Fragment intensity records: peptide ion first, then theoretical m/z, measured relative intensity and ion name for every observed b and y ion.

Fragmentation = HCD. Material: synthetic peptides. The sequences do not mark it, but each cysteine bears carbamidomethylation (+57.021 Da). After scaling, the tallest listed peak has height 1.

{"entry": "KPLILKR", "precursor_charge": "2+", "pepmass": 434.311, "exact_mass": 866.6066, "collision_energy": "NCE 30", "x": [175.119,226.155,265.195,303.214,321.737,339.239,370.263,416.298,452.323,529.382,565.407,642.466,693.502,739.519], "abundance": [0.16,0.06,0.01,0.03,0.03,0.03,0.42,0.11,0.02,0.24,0.02,0.31,0.02,1.00], "assignment": ["y1","b2","y4++","y2","y5++","b3","y6++","y3","b4","y4","b5","y5","b6","y6"]}

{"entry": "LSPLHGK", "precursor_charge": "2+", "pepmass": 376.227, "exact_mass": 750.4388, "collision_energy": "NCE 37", "x": [147.113,201.123,204.134,276.169,341.193,454.277,551.330,638.362], "abundance": [0.08,0.16,0.31,0.24,1.00,0.25,0.23,0.10], "assignment": ["y1","b2","y2","y5++","y3","y4","y5","y6"]}

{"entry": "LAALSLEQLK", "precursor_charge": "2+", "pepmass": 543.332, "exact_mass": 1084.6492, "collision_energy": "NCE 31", "x": [147.113,185.128,256.166,260.197,369.250,388.255,415.753,517.298,630.382,717.414,830.498,901.535,972.572], "abundance": [0.27,0.95,0.70,0.11,0.06,0.09,0.04,0.15,0.25,1.00,0.40,0.86,0.27], "assignment": ["y1","b2","b3","y2","b4","y3","y7++","y4","y5","y6","y7","y8","y9"]}